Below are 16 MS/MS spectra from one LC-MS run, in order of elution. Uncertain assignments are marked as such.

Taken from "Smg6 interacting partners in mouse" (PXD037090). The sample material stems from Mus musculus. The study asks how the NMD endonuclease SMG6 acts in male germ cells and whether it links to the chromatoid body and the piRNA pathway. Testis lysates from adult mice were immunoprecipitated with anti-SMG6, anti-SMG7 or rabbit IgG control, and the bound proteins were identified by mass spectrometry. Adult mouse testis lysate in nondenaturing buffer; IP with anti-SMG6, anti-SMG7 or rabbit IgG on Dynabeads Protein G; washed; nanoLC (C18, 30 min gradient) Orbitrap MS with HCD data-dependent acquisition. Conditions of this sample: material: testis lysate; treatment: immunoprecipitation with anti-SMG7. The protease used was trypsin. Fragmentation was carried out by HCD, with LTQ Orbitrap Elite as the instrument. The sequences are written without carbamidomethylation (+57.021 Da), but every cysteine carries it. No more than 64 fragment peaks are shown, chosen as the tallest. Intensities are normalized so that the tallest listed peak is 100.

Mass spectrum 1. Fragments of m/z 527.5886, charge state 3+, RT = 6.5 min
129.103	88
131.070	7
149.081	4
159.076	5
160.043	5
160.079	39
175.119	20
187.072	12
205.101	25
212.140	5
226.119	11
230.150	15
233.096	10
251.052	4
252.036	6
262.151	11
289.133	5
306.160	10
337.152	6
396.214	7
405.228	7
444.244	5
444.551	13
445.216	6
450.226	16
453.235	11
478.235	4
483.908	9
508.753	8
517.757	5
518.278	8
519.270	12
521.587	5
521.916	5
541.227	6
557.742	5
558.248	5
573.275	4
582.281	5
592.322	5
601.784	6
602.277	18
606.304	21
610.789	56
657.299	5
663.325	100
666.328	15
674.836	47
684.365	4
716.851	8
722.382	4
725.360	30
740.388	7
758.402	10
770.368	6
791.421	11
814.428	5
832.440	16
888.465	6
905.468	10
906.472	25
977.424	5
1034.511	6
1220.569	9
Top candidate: MTKGEENKGSNVMR
Confidence: high, 99%
Modifications: none
Calculated monoisotopic mass: 1579.7447 Da
Bonds covered: 13 of 13
From protein: Inositol 1,4,5-trisphosphate-gated calcium channel ITPR1 (Itpr1, P11881)
Assigned peaks: 663.325 [y6], 610.789 [y11^2], 674.836 [y12^2], 725.360 [y13^2], 205.101 [a2], 606.304 [y5], 175.119 [y1], 602.277 [y11-NH3^2], 450.226 [y12^3], 666.328 [y12-NH3^2], 230.150 [int TK], 519.270 [y4], 187.072 [int GE], 791.421 [y7], 453.235 [y8^2], 306.160 [y2], 905.468 [y8], 233.096 [b2], 1220.569 [y11], 483.908 [y13^3], 508.753 [y9-H2O^2], 716.851 [y13-NH3^2], 396.214 [y7^2], 405.228 [y3], 601.784 [y11-H2O^2], 1034.511 [y9], 582.281 [y10^2], 212.140 [int TK-H2O], 521.916 [p-NH3^3], 159.076 [int GE-CO], 521.587 [p-H2O^3], 517.757 [y9^2], 289.133 [y2-NH3], 573.275 [y10-H2O^2]

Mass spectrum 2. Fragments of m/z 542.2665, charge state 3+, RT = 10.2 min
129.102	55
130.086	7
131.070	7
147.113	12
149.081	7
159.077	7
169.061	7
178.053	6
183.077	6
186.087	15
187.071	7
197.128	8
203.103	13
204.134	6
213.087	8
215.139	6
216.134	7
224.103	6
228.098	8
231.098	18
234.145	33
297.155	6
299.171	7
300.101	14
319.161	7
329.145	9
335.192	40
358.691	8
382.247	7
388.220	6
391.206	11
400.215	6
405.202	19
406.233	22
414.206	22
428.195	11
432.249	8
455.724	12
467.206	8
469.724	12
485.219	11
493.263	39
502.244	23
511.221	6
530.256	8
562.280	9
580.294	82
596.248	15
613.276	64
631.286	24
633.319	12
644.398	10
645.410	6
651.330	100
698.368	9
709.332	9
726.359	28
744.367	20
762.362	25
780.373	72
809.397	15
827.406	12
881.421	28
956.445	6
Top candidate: EGMKGQLTEASSATSK
Confidence: high, 99%
Modifications: none
Calculated monoisotopic mass: 1623.7774 Da
Bonds covered: 11 of 15
From protein: Inositol 1,4,5-trisphosphate-gated calcium channel ITPR2 (Itpr2, Q9Z329)
Assigned peaks: 651.330 [y7], 580.294 [y6], 780.373 [y8], 613.276 [b6-H2O], 129.102 [y1-H2O], 335.192 [y3], 493.263 [y5], 234.145 [y2], 726.359 [b7-H2O], 881.421 [y9], 762.362 [y8-H2O], 631.286 [b6], 406.233 [y4], 414.206 [b8-H2O^2], 744.367 [b7], 231.098 [int TE], 186.087 [int GQ], 300.101 [b3-H2O], 203.103 [int TE-CO], 827.406 [b8-H2O], 633.319 [y7-H2O], 147.113 [y1], 428.195 [b4-H2O], 485.219 [b5-H2O], 562.280 [y6-H2O], 213.087 [int TE-H2O], 197.128 [int LT-H2O], 216.134 [y2-H2O], 187.071 [b2], 169.061 [b2-H2O], 299.171 [int GQL], 130.086 [y1-NH3], 159.077 [a2], 215.139 [int LT], 388.220 [y4-H2O], 956.445 [b9-H2O]

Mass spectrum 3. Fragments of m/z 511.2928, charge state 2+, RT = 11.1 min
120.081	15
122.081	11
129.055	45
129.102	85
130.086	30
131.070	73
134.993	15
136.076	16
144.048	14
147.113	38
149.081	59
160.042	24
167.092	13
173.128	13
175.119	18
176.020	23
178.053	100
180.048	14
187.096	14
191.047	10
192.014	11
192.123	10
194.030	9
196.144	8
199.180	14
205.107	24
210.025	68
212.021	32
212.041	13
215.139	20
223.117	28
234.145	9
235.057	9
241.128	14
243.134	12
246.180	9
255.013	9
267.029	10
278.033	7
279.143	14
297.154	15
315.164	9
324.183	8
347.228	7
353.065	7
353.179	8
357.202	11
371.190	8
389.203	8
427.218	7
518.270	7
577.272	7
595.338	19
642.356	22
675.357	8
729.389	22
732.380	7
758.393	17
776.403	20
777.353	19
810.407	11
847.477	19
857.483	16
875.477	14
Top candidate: GANRYLTVK
Confidence: fairly high, 90%
Modifications: none
Calculated monoisotopic mass: 1020.5716 Da
Bonds covered: 3 of 8
From protein: 3'-5' RNA helicase YTHDC2 (Ythdc2, B2RR83)
Assigned peaks: 129.102 [y1-H2O], 147.113 [y1], 130.086 [y1-NH3], 776.403 [b7], 847.477 [a8], 758.393 [b7-H2O], 136.076 [imm. Y], 875.477 [b8], 246.180 [y2], 675.357 [b6], 347.228 [y3]

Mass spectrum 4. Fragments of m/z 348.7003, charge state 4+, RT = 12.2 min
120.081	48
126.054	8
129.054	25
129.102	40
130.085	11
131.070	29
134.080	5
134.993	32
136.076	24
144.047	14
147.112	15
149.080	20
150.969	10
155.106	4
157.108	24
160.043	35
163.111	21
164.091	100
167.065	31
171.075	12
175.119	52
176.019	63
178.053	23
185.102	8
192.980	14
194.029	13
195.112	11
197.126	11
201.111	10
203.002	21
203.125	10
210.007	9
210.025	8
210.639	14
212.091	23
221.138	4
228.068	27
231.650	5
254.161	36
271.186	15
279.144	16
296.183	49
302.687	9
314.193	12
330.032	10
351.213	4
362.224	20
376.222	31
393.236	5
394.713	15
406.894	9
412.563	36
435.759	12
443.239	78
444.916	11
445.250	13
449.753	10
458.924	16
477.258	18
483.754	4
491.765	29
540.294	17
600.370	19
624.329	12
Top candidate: RRPPPFFYRR
Confidence: high, 99%
Modifications: none
Calculated monoisotopic mass: 1390.7735 Da
Bonds covered: 8 of 9
From protein: Y-box-binding protein 2 (Ybx2, Q9Z2C8)
Assigned peaks: 443.239 [y6^2], 175.119 [y1], 296.183 [b2-NH3], 120.081 [imm. F], 412.563 [y9^3], 254.161 [b4^2], 376.222 [b6^2], 491.765 [y7^2], 157.108 [b2^2], 136.076 [imm. Y], 477.258 [y3-NH3], 540.294 [y8^2], 394.713 [y5^2], 624.329 [y4-NH3], 314.193 [y2-NH3], 449.753 [b7^2], 302.687 [b5^2], 393.236 [b3-NH3], 351.213 [int RPP]

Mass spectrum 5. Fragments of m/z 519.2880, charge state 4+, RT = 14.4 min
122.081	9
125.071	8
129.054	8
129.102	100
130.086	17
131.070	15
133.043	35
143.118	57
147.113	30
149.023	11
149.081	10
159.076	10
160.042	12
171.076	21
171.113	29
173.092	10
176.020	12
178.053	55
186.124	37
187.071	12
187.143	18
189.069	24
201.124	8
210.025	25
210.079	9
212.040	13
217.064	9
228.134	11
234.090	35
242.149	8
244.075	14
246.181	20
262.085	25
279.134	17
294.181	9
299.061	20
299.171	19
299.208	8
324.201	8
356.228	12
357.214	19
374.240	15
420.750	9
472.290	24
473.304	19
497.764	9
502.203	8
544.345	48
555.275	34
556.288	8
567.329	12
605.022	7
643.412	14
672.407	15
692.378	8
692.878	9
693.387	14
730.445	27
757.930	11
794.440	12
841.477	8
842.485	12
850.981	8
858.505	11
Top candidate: CTLGKLQETGKQSVAVQVK
Confidence: high, 99%
Modifications: only the fixed ones
Calculated monoisotopic mass: 2073.1252 Da
Bonds covered: 11 of 18
From protein: Isoform 3 of Nonsense-mediated mRNA decay factor SMG7 (Smg7, Q5RJH6-3)
Assigned peaks: 129.102 [y1-H2O], 544.345 [y5], 234.090 [a2], 133.043 [a1], 147.113 [y1], 730.445 [y7], 262.085 [b2], 246.181 [y2], 299.171 [int AVQ], 473.304 [y4], 357.214 [y3-NH3], 130.086 [y1-NH3], 374.240 [y3], 244.075 [b2-H2O], 643.412 [y6], 567.329 [y16^3], 356.228 [y3-H2O], 858.505 [y8], 757.930 [y14^2], 420.750 [y8-H2O^2], 692.878 [y13-NH3^2], 692.378 [y13-H2O^2], 299.208 [int LGK], 841.477 [y8-NH3], 605.022 [y17^3]

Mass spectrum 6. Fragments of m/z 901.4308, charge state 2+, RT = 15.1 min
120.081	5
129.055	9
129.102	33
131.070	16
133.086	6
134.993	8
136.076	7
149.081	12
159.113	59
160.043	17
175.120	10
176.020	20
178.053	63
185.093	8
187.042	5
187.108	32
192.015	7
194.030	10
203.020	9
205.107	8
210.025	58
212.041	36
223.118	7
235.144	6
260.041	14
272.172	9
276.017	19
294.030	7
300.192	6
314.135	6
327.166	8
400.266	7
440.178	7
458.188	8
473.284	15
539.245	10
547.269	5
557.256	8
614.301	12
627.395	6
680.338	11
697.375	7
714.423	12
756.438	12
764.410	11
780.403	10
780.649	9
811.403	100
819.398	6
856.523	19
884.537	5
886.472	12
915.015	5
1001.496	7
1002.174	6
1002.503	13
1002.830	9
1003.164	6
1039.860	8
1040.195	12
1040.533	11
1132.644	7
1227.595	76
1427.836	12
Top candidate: TTESGVPEDGQLDAQVR
Confidence: fairly high, 90%
Modifications: none
Calculated monoisotopic mass: 1800.8490 Da
Bonds covered: 5 of 16
From protein: Dedicator of cytokinesis protein 6 (Dock6, Q8VDR9)
Assigned peaks: 1227.595 [y11], 473.284 [y4], 886.472 [y8], 614.301 [y11^2], 175.120 [y1], 557.256 [b6-H2O], 458.188 [b5-H2O], 185.093 [b2-H2O], 1001.496 [y9], 314.135 [b3-H2O]

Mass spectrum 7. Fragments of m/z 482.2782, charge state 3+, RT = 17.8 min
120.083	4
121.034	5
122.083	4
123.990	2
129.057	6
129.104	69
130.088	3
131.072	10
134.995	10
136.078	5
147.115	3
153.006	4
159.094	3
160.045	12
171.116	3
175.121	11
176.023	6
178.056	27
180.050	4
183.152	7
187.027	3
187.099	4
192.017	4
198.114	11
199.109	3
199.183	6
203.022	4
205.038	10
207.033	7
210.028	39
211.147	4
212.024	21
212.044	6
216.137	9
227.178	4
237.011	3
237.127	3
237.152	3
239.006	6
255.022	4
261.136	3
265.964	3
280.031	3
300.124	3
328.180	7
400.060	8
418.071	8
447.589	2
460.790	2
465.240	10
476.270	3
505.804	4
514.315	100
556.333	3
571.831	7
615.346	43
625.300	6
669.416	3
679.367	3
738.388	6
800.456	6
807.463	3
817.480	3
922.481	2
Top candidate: SKSDPIMLLRER
Confidence: fairly high, 90%
Modifications: none
Calculated monoisotopic mass: 1443.7868 Da
Bonds covered: 5 of 11
From protein: Pyruvate dehydrogenase E1 component subunit alpha, testis-specific form, mitochondrial (Pdha2, P35487)
Assigned peaks: 514.315 [y8^2], 615.346 [y10^2], 175.121 [y1], 216.137 [b2], 571.831 [y9^2], 800.456 [y6-NH3], 505.804 [y8-NH3^2], 669.416 [y5-NH3], 556.333 [y4-NH3], 817.480 [y6], 476.270 [p-H2O^3], 199.109 [b2-NH3], 300.124 [int SDP]

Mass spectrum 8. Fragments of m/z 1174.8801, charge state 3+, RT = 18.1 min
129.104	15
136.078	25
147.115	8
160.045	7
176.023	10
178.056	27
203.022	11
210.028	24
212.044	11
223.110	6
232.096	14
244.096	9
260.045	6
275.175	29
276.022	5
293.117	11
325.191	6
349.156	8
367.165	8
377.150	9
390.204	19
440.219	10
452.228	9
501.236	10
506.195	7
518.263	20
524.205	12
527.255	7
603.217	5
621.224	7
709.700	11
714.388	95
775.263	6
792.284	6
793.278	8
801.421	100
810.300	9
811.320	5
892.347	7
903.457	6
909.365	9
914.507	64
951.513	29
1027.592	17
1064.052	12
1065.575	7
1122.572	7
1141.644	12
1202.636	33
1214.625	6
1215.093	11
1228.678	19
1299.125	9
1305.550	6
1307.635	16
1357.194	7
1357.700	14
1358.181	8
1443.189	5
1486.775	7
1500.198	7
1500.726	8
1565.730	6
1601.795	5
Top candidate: SGSYENGDVGEGQAKGGEEANEESNLLSPVQDGAK
Confidence: fairly high, 90%
Modifications: none
Calculated monoisotopic mass: 3521.5666 Da
Bonds covered: 15 of 34
From protein: Inositol 1,4,5-trisphosphate-gated calcium channel ITPR2 (Itpr2, Q9Z329)
Assigned peaks: 801.421 [y8], 714.388 [y7], 914.507 [y9], 275.175 [y3], 136.078 [imm. Y], 518.263 [y5], 1228.678 [y12], 390.204 [y4], 1027.592 [y10], 1307.635 [y26^2], 129.104 [y1-H2O], 232.096 [b3], 1141.644 [y11], 524.205 [b5], 293.117 [int YE], 440.219 [int PVQD], 501.236 [y5-NH3], 810.300 [b8], 909.365 [b9], 377.150 [b4-H2O], 244.096 [int EN], 1299.125 [y26-NH3^2], 147.115 [y1], 793.278 [b8-NH3], 506.195 [b5-H2O], 621.224 [b6-NH3], 892.347 [b9-NH3], 792.284 [b8-H2O], 325.191 [int PVQ], 1443.189 [y29^2]

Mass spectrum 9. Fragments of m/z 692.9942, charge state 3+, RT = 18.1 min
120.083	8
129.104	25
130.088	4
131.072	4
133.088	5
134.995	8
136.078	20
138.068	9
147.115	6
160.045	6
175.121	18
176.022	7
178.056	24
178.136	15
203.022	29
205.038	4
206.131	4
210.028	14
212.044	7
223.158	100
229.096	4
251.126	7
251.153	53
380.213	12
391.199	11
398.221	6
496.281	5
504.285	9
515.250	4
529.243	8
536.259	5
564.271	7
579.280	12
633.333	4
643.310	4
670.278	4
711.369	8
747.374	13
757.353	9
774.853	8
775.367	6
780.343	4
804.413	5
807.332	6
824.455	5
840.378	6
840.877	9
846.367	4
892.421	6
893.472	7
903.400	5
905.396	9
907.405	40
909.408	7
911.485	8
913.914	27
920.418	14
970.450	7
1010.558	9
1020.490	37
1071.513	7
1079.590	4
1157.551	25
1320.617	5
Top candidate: HIFMNNYHLCNEISER
Confidence: fairly high, 90%
Modifications: only the fixed ones
Calculated monoisotopic mass: 2075.9306 Da
Bonds covered: 14 of 15
From protein: Inositol 1,4,5-trisphosphate-gated calcium channel ITPR2 (Itpr2, Q9Z329)
Assigned peaks: 223.158 [a2], 251.153 [b2], 907.405 [y7], 1020.490 [y8], 913.914 [y14^2], 1157.551 [y9], 136.078 [imm. Y], 175.121 [y1], 920.418 [b7], 747.374 [y6], 380.213 [b3-H2O], 579.280 [y9^2], 391.199 [y3], 905.396 [y14-NH3^2], 757.353 [b6], 504.285 [y4], 840.877 [y13^2+i], 774.853 [y12^2], 529.243 [b8^2], 120.083 [imm. F], 970.450 [y15^2], 840.378 [y13^2], 892.421 [a7], 398.221 [b3], 903.400 [b7-NH3], 1320.617 [y10], 633.333 [y5], 643.310 [b5], 229.096 [int NN]

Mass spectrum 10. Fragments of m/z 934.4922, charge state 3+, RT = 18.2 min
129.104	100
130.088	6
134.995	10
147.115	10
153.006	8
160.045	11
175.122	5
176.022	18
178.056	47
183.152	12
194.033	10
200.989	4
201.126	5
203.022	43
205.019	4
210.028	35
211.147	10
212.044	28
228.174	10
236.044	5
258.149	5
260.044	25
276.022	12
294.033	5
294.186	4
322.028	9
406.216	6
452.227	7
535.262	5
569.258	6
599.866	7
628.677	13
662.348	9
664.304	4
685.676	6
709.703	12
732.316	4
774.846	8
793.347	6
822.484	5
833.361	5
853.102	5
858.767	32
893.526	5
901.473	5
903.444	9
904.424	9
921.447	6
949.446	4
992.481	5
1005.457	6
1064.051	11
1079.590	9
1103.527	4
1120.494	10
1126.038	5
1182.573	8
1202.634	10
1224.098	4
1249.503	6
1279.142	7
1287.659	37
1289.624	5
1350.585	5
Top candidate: VKPLLQVTRQEEEMQAKEEEMQK
Confidence: fairly high, 90%
Modifications: none
Calculated monoisotopic mass: 2800.4099 Da
Bonds covered: 10 of 22
From protein: Myosin-11 (Myh11, O08638)
Assigned peaks: 129.104 [y1-H2O], 1287.659 [y21^2], 858.767 [y21^3], 147.115 [y1], 228.174 [b2], 211.147 [b2-NH3], 903.444 [y7-H2O], 904.424 [y7-NH3], 1182.573 [y19^2], 452.227 [y7-H2O^2], 1279.142 [y21-NH3^2], 406.216 [y3], 793.347 [y6], 130.088 [y1-NH3], 921.447 [y7], 258.149 [y2-NH3], 535.262 [y4], 992.481 [y8], 1126.038 [y18^2], 1103.527 [y9-NH3], 664.304 [y5]

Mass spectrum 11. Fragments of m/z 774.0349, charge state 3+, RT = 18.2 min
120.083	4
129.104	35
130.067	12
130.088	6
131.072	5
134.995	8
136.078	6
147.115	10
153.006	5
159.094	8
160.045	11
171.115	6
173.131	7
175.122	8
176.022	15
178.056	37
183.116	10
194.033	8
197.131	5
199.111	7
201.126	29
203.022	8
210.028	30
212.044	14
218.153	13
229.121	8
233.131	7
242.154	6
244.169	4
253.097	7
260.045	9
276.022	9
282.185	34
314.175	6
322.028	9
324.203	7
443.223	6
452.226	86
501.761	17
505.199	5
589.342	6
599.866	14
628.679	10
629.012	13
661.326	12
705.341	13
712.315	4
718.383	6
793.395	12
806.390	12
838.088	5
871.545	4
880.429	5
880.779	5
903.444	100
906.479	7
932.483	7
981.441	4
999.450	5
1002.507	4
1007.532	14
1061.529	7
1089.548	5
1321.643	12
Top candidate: LQHDMSWTPYEDVEKQDAK
Confidence: fairly high, 90%
Modifications: none
Calculated monoisotopic mass: 2319.0478 Da
Bonds covered: 9 of 18
From protein: Uncharacterized protein C1orf50 homolog (Q5EBG8)
Assigned peaks: 129.104 [y1-H2O], 201.126 [y2-NH3], 218.153 [y2], 661.326 [y11^2], 1321.643 [y11], 147.115 [y1], 159.094 [imm. W], 1061.529 [y9], 932.483 [y8], 130.088 [y1-NH3], 242.154 [b2], 718.383 [y6], 136.078 [imm. Y], 589.342 [y5], 999.450 [b8], 712.315 [b6], 981.441 [b8-H2O]

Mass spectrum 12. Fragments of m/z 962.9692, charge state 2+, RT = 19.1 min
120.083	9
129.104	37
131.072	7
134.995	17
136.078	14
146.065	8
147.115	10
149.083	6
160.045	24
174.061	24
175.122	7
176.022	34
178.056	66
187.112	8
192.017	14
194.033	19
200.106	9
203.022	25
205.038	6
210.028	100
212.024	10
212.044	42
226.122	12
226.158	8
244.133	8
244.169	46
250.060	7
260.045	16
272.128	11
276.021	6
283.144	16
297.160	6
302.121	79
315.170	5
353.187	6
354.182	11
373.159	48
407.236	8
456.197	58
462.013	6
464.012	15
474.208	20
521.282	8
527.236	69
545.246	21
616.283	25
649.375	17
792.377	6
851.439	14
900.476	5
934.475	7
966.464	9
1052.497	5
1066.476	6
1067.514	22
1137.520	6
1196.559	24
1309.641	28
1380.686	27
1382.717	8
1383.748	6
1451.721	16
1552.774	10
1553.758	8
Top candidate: (ac)-MQATAALETDSDKNYPK
Confidence: fairly high, 90%
Modifications: acetylation on the N-terminus
Calculated monoisotopic mass: 1923.8884 Da
Bonds covered: 15 of 16
From protein: RNA-binding protein 44 (Rbm44, Q3V089)
Assigned peaks: 302.121 [b2], 527.236 [b5-H2O], 456.197 [b4-H2O], 373.159 [b3], 244.169 [y2], 129.104 [y1-H2O], 1309.641 [y11], 1380.686 [y12], 616.283 [b6], 1196.559 [y10], 174.061 [b1], 1067.514 [y9], 545.246 [b5], 474.208 [b4], 649.375 [y5], 1451.721 [y13], 851.439 [y7], 136.078 [imm. Y], 1552.774 [y14], 147.115 [y1], 966.464 [y8], 200.106 [int QA], 146.065 [a1], 226.158 [y2-H2O], 244.133 [int DK], 521.282 [y4], 407.236 [y3], 315.170 [int ATAA]

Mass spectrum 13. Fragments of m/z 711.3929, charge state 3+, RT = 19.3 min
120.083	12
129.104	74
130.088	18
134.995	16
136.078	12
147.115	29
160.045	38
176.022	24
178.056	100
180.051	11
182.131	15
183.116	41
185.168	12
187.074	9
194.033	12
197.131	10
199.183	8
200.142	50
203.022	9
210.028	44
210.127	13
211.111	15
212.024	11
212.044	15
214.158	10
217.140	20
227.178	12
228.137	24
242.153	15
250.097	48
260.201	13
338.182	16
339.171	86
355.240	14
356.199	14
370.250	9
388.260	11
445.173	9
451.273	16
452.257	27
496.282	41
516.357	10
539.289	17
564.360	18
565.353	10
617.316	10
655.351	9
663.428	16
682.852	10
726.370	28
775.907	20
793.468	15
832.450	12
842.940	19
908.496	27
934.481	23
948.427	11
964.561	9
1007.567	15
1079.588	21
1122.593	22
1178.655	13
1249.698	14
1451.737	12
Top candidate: QVQLLVSNQDVDNYKQIK
Confidence: fairly high, 90%
Modifications: none
Calculated monoisotopic mass: 2131.1273 Da
Bonds covered: 14 of 17
From protein: Inositol 1,4,5-trisphosphate-gated calcium channel ITPR2 (Itpr2, Q9Z329)
Assigned peaks: 339.171 [b3-NH3], 129.104 [y1-H2O], 200.142 [a2], 147.115 [y1], 726.370 [y12^2], 452.257 [b4-NH3], 908.496 [y7], 228.137 [b2], 1122.593 [y9], 775.907 [y13^2], 130.088 [y1-NH3], 564.360 [b5-H2O], 451.273 [b4-H2O], 663.428 [b6-H2O], 1007.567 [y8], 793.468 [y6], 211.111 [b2-NH3], 242.153 [int QL], 356.199 [b3], 355.240 [int QLL], 260.201 [y2], 210.127 [b2-H2O], 136.078 [imm. Y], 832.450 [y14^2], 227.178 [int LL], 1451.737 [y12], 388.260 [y3], 516.357 [y4], 214.158 [int QL-CO], 617.316 [y10-NH3^2], 682.852 [y11^2], 370.250 [y3-H2O], 445.173 [int SNQD], 199.183 [int LL-CO]

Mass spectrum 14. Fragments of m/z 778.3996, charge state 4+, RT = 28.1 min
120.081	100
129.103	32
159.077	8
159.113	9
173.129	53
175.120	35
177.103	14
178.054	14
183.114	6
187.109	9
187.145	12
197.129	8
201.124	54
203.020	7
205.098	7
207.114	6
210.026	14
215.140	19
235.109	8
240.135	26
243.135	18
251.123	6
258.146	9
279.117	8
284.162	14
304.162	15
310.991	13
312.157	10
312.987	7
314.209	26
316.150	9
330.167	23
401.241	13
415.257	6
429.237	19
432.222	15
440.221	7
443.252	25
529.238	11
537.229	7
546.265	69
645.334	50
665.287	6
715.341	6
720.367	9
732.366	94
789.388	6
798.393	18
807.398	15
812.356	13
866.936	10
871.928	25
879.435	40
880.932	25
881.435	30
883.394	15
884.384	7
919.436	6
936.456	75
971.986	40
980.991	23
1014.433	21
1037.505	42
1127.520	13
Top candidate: SLLEKPSELMSHSSSFLSLTGFSVNQER
Confidence: high, 99%
Modifications: none
Calculated monoisotopic mass: 3109.5390 Da
Bonds covered: 16 of 27
From protein: Nonsense-mediated mRNA decay factor SMG7 (Smg7, Q5RJH6)
Assigned peaks: 120.081 [imm. F], 732.366 [y6], 936.456 [y8], 546.265 [y4], 201.124 [b2], 173.129 [a2], 645.334 [y5], 1037.505 [y9], 971.986 [b18-H2O^2], 879.435 [y7], 175.120 [y1], 881.435 [b16^2+i], 314.209 [b3], 240.135 [int EK-H2O], 880.932 [b16^2], 443.252 [b4], 871.928 [b16-H2O^2], 330.167 [int SEL], 980.991 [b18^2], 215.140 [int LT], 243.135 [int LE], 798.393 [b15-H2O^2], 807.398 [b15^2], 304.162 [y2], 432.222 [y3], 177.103 [int GF-CO], 187.145 [int LT-CO], 529.238 [y4-NH3], 312.157 [int SEL-H2O], 258.146 [int EK], 720.367 [b13^2], 159.113 [int SV-CO], 187.109 [int SV], 197.129 [int LT-H2O], 235.109 [int SF], 159.077 [int TG], 440.221 [y7^2], 205.098 [int GF], 183.114 [b2-H2O], 919.436 [y8-NH3], 415.257 [a4], 715.341 [y6-NH3], 207.114 [int SF-CO]

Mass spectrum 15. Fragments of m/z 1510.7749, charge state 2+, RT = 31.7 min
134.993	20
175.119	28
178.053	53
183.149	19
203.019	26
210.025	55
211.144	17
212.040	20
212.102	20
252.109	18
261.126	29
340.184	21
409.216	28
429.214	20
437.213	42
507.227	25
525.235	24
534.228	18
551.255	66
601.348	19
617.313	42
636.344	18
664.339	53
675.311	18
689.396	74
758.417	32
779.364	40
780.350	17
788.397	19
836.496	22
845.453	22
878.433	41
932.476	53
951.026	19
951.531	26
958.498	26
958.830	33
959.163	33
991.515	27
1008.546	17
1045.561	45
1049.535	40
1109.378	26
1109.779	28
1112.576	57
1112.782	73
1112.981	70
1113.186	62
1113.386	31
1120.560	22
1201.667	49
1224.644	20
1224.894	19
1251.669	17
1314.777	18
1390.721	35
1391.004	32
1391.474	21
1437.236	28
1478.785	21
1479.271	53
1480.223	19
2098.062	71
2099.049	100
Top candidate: IM(ox)YTLVSVPHGNDIASLFELDATTLQR
Confidence: low, 60%
Assigned peaks: 2099.049 [y19+i], 689.396 [y6], 2098.062 [y19], 932.476 [y17^2], 1049.535 [y19^2], 261.126 [b2], 175.119 [y1], 507.227 [b4-H2O], 525.235 [b4]

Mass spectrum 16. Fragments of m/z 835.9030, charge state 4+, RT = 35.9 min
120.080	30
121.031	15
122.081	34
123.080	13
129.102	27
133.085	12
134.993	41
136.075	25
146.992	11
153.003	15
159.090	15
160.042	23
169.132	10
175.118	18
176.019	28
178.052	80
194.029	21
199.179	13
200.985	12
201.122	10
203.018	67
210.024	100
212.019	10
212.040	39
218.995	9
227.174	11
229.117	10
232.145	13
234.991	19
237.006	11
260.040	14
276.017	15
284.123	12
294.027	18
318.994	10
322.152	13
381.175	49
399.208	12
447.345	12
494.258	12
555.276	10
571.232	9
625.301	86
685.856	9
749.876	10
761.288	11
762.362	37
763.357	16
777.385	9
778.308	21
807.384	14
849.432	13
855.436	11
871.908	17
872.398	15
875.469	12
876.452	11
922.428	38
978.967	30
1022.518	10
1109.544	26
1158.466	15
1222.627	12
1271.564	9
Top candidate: WYQADNPPADLLLTEDEFLSFLHPEHSR
Confidence: high, 99%
Modifications: none
Calculated monoisotopic mass: 3339.5837 Da
Bonds covered: 15 of 27
From protein: 45 kDa calcium-binding protein (Sdf4, Q61112)
Assigned peaks: 625.301 [y5], 381.175 [int PPAD], 922.428 [y15^2], 762.362 [y6], 120.080 [imm. F], 978.967 [y16^2], 1109.544 [y9], 136.075 [imm. Y], 778.308 [b6], 175.118 [y1], 871.908 [y14^2], 159.090 [imm. W], 1158.466 [b10], 807.384 [y13^2], 322.152 [a2], 399.208 [y3], 284.123 [int PAD], 494.258 [int PPADL], 1222.627 [y10], 761.288 [b6-NH3], 749.876 [y12^2], 1022.518 [y8], 555.276 [y9^2], 1271.564 [b11]